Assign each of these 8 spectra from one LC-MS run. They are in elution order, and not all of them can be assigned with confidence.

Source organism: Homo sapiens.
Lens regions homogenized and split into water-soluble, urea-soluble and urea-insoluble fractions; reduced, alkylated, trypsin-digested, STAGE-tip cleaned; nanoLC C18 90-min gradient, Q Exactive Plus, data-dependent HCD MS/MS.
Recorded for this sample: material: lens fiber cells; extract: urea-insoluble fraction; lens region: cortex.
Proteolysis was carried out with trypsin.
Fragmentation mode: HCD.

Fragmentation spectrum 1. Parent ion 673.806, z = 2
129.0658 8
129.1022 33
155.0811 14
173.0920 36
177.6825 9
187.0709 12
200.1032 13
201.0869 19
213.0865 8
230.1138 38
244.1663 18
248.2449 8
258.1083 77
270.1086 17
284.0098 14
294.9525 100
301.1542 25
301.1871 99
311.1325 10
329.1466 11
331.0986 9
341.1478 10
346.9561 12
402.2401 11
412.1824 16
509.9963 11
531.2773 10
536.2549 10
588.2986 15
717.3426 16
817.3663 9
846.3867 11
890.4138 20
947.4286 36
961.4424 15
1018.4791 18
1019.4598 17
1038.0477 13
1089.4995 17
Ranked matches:
1) AEGAATEEE[+57.0215]GTPK, toss-up
2) AEGAATEE[+57.0215]EGTPK, long shot
Positional isomers that this scan does not fully resolve.
Interpreted peaks (top candidate):
| m/z | ion |
|---|---|
| 258.1083 | b3 |
| 230.1138 | a3 |
| 173.0920 | a2 |
| 947.4286 | y8 |
| 129.1022 | y1-H2O |
| 201.0869 | b2 |
| 1018.4791 | y9 |
| 244.1663 | y2 |
| 1089.4995 | y10 |
| 717.3426 | y6 |
| 588.2986 | y5 |
| 200.1032 | int. GAA |
| 187.0709 | int. EG |
| 846.3867 | y7 |
| 329.1466 | b4 |
| 402.2401 | y4 |
| 536.2549 | y10-H2O++ |
| 311.1325 | b4-H2O |
| 129.0658 | int. GA |

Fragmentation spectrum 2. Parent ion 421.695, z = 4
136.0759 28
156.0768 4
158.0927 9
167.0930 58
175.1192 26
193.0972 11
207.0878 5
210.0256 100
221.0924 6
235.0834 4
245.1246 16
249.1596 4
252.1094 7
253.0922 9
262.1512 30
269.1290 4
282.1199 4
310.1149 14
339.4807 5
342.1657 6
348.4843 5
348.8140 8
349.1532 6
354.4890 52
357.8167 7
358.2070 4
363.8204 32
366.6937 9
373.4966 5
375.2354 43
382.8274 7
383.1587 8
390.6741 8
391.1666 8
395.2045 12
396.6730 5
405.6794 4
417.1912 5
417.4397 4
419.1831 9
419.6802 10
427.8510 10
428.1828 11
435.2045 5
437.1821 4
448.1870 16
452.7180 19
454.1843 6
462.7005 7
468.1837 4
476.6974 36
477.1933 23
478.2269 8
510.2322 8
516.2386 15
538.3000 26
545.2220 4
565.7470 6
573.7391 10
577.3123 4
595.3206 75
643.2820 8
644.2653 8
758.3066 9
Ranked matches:
1) HNERQDDH[+57.0215]GYISR, toss-up
2) HNERQDD[+57.0215]HGYISR, long shot
Positional isomers that this scan does not fully resolve.
Interpreted peaks (top candidate):
| m/z | ion |
|---|---|
| 595.3206 | y5 |
| 375.2354 | y3 |
| 363.8204 | b8+++ |
| 262.1512 | y2 |
| 136.0759 | immonium Y |
| 538.3000 | y4 |
| 175.1192 | y1 |
| 452.7180 | y7++ |
| 448.1870 | b7++ |
| 245.1246 | y2-NH3 |
| 516.2386 | y12+++ |
| 310.1149 | int. DH[+57.0215] |
| 395.2045 | y6++ |
| 193.0972 | int. GY-CO |
| 573.7391 | b9++ |
| 158.0927 | y1-NH3 |
| 510.2322 | y8++ |
| 390.6741 | b6++ |
| 383.1587 | b9+++ isotope |
| 478.2269 | y11+++ |
| 382.8274 | b9+++ |
| 252.1094 | b2 |
| 565.7470 | y9-NH3++ |
| 221.0924 | int. GY |
| 417.1912 | parent-H2O++++ |
| 545.2220 | b8++ |
| 417.4397 | parent-NH3++++ |
| 282.1199 | int. DH[+57.0215]-CO |
| 235.0834 | b2-NH3 |
| 437.1821 | b10+++ |
| 358.2070 | y3-NH3 |
| 577.3123 | y5-H2O |
| 269.1290 | b4++ |

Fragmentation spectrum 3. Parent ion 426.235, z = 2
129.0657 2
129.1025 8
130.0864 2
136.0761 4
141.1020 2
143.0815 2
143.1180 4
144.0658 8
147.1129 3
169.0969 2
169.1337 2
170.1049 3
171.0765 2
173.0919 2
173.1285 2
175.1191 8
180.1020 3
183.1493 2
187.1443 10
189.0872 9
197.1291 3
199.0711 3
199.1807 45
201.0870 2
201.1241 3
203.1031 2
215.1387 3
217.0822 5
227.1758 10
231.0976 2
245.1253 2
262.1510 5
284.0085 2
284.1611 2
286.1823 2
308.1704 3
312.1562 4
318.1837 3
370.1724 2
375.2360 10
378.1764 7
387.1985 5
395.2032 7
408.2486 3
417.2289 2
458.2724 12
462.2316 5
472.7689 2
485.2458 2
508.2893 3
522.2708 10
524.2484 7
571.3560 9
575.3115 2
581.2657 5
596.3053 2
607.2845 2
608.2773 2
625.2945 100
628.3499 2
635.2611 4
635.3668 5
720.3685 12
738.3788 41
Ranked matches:
1) ILTERGY, near certain
Interpreted peaks:
| m/z | ion |
|---|---|
| 625.2945 | y5 |
| 199.1807 | a2 |
| 738.3788 | y6 |
| 720.3685 | y6-H2O |
| 227.1758 | b2 |
| 187.1443 | int. LT-CO |
| 524.2484 | y4 |
| 395.2032 | y3 |
| 378.1764 | y3-NH3 |
| 387.1985 | int. TER |
| 136.0761 | immonium Y |
| 197.1291 | int. LT-H2O |
| 215.1387 | int. LT |
| 607.2845 | y5-H2O |
| 203.1031 | int. TE-CO |
| 231.0976 | int. TE |
| 417.2289 | parent-H2O++ |

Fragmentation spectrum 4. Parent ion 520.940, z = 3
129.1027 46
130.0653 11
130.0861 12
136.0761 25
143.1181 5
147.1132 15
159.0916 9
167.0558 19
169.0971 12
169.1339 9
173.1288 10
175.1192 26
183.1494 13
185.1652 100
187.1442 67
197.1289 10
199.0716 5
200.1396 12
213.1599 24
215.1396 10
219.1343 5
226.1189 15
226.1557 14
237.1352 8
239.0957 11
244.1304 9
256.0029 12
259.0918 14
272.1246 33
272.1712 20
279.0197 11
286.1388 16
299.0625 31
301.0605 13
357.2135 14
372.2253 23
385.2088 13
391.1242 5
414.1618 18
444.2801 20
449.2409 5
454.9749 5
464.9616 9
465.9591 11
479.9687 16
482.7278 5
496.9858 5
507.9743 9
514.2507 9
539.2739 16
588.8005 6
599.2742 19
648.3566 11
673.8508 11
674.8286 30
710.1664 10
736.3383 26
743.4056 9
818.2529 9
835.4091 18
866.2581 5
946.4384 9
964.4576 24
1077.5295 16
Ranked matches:
1) VLGDVIEVHGKHEE, near certain
Interpreted peaks:
| m/z | ion |
|---|---|
| 185.1652 | a2 |
| 272.1246 | int. GDV |
| 674.8286 | y12++ |
| 736.3383 | y6 |
| 213.1599 | b2 |
| 964.4576 | y8 |
| 599.2742 | y5 |
| 835.4091 | y7 |
| 414.1618 | y3 |
| 286.1388 | int. LGD |
| 1077.5295 | y9 |
| 539.2739 | y9++ |
| 357.2135 | a4 |
| 259.0918 | y2-H2O |
| 385.2088 | b4 |
| 946.4384 | y8-H2O |
| 588.8005 | y10++ |
| 482.7278 | y8++ |

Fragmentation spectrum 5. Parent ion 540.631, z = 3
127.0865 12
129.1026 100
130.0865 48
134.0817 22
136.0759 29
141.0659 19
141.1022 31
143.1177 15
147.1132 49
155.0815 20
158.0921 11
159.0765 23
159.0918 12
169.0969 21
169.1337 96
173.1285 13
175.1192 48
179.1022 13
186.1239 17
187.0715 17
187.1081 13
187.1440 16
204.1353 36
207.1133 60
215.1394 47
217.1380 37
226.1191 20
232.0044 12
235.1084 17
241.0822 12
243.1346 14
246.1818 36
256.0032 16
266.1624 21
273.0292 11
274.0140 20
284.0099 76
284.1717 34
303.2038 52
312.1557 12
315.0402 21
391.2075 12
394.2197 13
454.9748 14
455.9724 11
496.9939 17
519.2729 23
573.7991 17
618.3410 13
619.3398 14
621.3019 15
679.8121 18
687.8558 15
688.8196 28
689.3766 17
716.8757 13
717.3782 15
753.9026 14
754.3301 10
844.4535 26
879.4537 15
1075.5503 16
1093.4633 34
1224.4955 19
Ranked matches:
1) LEK[+57.0215]DRFSVNLDVK, long shot
2) LEKD[+57.0215]RFSVNLDVK, long shot
Positional isomers that this scan does not fully resolve.
Interpreted peaks (top candidate):
| m/z | ion |
|---|---|
| 129.1026 | y1-H2O |
| 147.1132 | y1 |
| 130.0865 | y1-NH3 |
| 215.1394 | a2 |
| 246.1818 | y2 |
| 689.3766 | y11++ |
| 573.7991 | b9++ |
| 687.8558 | b11++ |
| 243.1346 | b2 |
| 753.9026 | y12++ |

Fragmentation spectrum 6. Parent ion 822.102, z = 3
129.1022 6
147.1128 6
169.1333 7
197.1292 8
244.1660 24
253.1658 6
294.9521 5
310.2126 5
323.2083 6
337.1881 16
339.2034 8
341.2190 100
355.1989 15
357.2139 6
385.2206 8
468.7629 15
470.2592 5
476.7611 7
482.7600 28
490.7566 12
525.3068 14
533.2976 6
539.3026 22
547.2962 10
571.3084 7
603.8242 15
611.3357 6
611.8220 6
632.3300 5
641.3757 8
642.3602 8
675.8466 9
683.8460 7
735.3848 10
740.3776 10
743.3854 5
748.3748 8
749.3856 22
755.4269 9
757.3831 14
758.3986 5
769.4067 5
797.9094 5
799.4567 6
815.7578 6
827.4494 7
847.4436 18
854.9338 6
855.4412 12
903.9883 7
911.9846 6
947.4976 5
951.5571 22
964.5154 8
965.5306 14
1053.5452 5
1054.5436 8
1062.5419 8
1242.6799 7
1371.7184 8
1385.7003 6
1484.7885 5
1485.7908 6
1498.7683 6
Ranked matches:
1) LRDKQWH[+15.9949]LEGSFPVLATEPPK, long shot
2) LRDKQWHLEGSFP[+15.9949]VLATEPPK, long shot
Positional isomers that this scan does not fully resolve.
Interpreted peaks (top candidate):
| m/z | ion |
|---|---|
| 341.2190 | y3 |
| 244.1660 | y2 |
| 951.5571 | y9 |
| 757.3831 | b12++ |
| 490.7566 | b7++ |
| 855.4412 | b14++ |
| 547.2962 | b8++ |
| 755.4269 | y7 |
| 197.1292 | int. PV |
| 1062.5419 | b18++ |
| 1371.7184 | y13 |
| 748.3748 | b12-H2O++ |
| 641.3757 | b5 |
| 385.2206 | b3 |
| 169.1333 | int. PV-CO |
| 683.8460 | b11++ |
| 571.3084 | y5 |
| 1242.6799 | y12 |
| 827.4494 | b6 |
| 799.4567 | a6 |
| 611.8220 | b9++ |
| 911.9846 | b15++ |
| 253.1658 | b2-NH3 |
| 147.1128 | y1 |
| 323.2083 | y3-H2O |
| 129.1022 | y1-H2O |
| 611.3357 | int. PVLATE |
| 1485.7908 | y14 isotope |
| 470.2592 | y4 |
| 1484.7885 | y14 |
| 1053.5452 | b18-H2O++ |
| 947.4976 | b16++ |
| 310.2126 | int. PVL |

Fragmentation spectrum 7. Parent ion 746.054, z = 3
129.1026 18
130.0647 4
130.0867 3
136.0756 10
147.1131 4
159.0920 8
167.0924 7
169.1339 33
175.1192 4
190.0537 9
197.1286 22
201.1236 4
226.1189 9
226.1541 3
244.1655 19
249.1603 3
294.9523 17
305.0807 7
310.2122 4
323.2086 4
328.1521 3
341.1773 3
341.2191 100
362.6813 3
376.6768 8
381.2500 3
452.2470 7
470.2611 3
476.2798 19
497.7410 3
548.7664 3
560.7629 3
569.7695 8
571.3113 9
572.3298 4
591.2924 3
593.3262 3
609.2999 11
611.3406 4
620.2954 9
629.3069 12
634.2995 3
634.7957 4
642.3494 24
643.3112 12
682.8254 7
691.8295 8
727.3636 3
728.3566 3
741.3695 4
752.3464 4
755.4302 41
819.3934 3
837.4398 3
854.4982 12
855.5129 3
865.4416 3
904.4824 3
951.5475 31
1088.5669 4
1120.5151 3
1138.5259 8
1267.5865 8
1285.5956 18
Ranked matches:
1) DKQWH[+57.0215]LEGSFPVLATEPPK, long shot
2) [+57.0215]-DKQWHLEGSFPVLATEPPK, long shot
3) DK[+57.0215]QWHLEGSFPVLATEPPK, long shot
4) D[+57.0215]KQWHLEGSFPVLATEPPK, long shot
Positional isomers that this scan does not fully resolve.
Interpreted peaks (top candidate):
| m/z | ion |
|---|---|
| 341.2191 | y3 |
| 755.4302 | y7 |
| 169.1339 | int. PV-CO |
| 951.5475 | y9 |
| 642.3494 | y6 |
| 197.1286 | int. PV |
| 476.2798 | y9++ |
| 244.1655 | y2 |
| 129.1026 | y1-H2O |
| 1285.5956 | b10 |
| 854.4982 | y8 |
| 643.3112 | b10++ |
| 571.3113 | y5 |
| 226.1189 | b2-H2O |
| 1267.5865 | b10-H2O |
| 691.8295 | b11++ |
| 376.6768 | b5++ |
| 569.7695 | b9++ |
| 159.0920 | immonium W |
| 1138.5259 | b9 |
| 452.2470 | y4-H2O |
| 682.8254 | b11-H2O++ |
| 741.3695 | b12++ |
| 310.2122 | int. PVL |
| 752.3464 | b5 |
| 147.1131 | y1 |
| 323.2086 | y3-H2O |
| 634.7957 | b10-NH3++ |
| 611.3406 | int. PVLATE |
| 1120.5151 | b9-H2O |
| 497.7410 | b7++ |
| 381.2500 | int. PVLA |
| 634.2995 | b10-H2O++ |
| 865.4416 | b6 |
| 130.0867 | y1-NH3 |
| 837.4398 | a6 |
| 560.7629 | b9-H2O++ |
| 328.1521 | int. TEP |
| 470.2611 | y4 |
| 593.3262 | y11++ |
| 226.1541 | y2-H2O |

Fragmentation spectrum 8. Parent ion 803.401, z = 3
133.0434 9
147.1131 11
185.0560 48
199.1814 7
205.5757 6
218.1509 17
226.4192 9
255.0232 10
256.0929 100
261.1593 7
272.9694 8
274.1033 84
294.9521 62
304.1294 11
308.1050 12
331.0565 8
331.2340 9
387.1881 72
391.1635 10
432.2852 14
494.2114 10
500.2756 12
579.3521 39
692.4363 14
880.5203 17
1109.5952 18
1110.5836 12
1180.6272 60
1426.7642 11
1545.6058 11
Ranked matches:
1) DSALLFSSC[+57.0215]FVANDSTLFTLAK isolated at M+1, near certain
Interpreted peaks:
| m/z | ion |
|---|---|
| 256.0929 | b3-H2O |
| 274.1033 | b3 |
| 387.1881 | b4 |
| 1180.6272 | y11 |
| 185.0560 | b2-H2O |
| 579.3521 | y5 |
| 1109.5952 | y10 |
| 218.1509 | y2 |
| 880.5203 | y8 |
| 432.2852 | y4 |
| 692.4363 | y6 |
| 308.1050 | int. C[+57.0215]F |
| 500.2756 | b5 |
| 1426.7642 | y13 |
| 147.1131 | y1 |
| 494.2114 | int. SC[+57.0215]FV |
| 133.0434 | immonium C(cam) |
| 331.2340 | y3 |
| 261.1593 | int. LF |